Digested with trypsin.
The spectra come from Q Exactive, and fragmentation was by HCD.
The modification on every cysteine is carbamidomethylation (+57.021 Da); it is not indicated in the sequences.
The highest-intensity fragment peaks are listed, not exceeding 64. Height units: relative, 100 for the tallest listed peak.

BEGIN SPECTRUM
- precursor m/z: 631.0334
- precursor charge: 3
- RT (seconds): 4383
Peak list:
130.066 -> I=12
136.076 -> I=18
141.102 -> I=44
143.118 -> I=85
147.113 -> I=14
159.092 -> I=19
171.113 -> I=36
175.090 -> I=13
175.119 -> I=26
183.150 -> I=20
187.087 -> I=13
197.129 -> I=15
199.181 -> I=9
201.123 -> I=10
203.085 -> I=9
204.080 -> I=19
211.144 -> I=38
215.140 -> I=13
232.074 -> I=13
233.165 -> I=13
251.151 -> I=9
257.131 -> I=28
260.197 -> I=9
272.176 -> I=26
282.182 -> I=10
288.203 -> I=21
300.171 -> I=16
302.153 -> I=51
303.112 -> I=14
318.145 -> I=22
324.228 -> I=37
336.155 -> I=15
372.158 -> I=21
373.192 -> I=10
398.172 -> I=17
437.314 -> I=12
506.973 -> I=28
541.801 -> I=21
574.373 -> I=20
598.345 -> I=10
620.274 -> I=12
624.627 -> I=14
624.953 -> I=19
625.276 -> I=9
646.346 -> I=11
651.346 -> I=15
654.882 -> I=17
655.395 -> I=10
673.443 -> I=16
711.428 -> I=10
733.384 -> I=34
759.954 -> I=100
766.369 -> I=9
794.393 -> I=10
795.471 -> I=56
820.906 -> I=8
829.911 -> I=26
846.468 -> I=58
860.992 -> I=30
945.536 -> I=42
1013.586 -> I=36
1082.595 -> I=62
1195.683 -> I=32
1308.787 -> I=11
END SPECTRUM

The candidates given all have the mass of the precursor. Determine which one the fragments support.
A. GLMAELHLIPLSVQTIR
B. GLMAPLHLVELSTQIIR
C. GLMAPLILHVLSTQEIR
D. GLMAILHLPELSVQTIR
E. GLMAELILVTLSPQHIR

Option: C; peptide: GLMAPLILHVLSTQEIR. b and y ion matches: 8 for A, 11 for B, 18 for C, 9 for D and 8 for E.

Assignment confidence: 99%
Fragment assignments:
ion	m/z
a2+	143.12
b2+	171.11
int(MA-CO)	175.09
y1+	175.12
int(PL-CO)	183.15
int(LS)	201.12
int(MA)	203.09
int(PL)	211.14
int(LH)	251.15
int(APL)	282.18
y2+	288.20
b3+	302.15
int(PLI)	324.23
b4+	373.19
int(PLIL)	437.31
y9++	541.80
int(PLILH)	574.37
y10++	598.35
y5+	646.35
y11++	654.88
int(PLILHV)	673.44
y12++	711.43
y6+	733.38
y13++	759.95
y14++	795.47
y7+	846.47
y15++	860.99
y8+	945.54
y9+	1082.60
y10+	1195.68